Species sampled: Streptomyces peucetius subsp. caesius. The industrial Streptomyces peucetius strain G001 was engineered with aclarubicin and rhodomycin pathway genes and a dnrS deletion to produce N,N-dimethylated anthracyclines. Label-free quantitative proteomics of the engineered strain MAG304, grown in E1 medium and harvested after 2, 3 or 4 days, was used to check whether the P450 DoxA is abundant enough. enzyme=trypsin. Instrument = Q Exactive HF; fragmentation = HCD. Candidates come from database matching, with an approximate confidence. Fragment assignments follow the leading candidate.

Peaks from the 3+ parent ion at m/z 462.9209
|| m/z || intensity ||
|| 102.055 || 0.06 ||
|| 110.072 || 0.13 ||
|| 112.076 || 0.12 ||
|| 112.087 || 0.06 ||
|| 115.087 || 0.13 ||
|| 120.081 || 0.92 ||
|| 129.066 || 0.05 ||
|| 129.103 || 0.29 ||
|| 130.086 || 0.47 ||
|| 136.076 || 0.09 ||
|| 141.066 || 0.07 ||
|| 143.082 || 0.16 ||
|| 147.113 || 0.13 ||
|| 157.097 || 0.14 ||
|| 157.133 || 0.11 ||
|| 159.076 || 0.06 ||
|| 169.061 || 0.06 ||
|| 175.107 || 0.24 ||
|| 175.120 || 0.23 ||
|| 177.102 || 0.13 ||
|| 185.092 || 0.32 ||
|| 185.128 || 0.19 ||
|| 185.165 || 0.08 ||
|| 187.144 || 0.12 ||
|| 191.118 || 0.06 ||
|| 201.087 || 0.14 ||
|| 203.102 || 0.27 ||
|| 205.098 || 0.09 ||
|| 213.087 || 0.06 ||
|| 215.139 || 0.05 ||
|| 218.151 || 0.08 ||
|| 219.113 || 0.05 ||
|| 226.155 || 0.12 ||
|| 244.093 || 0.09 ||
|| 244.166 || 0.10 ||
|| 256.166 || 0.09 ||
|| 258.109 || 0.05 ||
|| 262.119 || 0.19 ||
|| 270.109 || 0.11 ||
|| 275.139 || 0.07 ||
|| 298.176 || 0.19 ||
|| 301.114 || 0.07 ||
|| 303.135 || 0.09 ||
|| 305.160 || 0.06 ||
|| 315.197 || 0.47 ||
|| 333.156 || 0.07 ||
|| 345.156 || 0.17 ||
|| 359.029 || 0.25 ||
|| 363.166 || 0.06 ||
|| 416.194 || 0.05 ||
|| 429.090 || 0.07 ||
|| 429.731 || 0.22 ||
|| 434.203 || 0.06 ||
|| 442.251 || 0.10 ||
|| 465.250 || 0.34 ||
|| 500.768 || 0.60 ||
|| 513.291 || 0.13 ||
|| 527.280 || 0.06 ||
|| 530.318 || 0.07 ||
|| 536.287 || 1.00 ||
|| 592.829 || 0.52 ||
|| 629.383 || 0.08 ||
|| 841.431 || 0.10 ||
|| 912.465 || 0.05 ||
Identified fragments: 175.12 -> y1 +R | 530.32 -> y5 | 629.38 -> y6 +V | 315.20 -> y6++ | 429.73 -> y9++ +GGD | 465.25 -> y10++ +A | 500.77 -> y11++ +A | 536.29 -> y12++ +A | 592.83 -> y13++ +L | 203.10 -> b2 +TT | 442.25 -> y4-NH3 | 513.29 -> y5-NH3 | 841.43 -> y9-NH3 | 912.47 -> y10-NH3 | 527.28 -> y12-H2O++ | 185.09 -> b2-H2O | 298.18 -> b3-H2O | 175.11 -> a2 | 115.09 -> internal AA-CO | 129.07 -> internal AG | 143.08 -> internal AA | 157.13 -> internal LA-CO | 185.13 -> internal LA | 187.14 -> internal TL-CO | 215.14 -> internal TL | 256.17 -> internal LAA | 301.11 -> internal AGGD | 112.09 -> imm. R-NH3
Best candidate: TTLAAAGGDVAGARR, 99%
Elemental formula: C56H99N21O20 | Calculated mass: 1385.7375 Da | Precursor error: +2.4 ppm | Share of listed intensity explained: 55% | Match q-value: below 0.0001 | Measured neutral mass: 1385.741 Da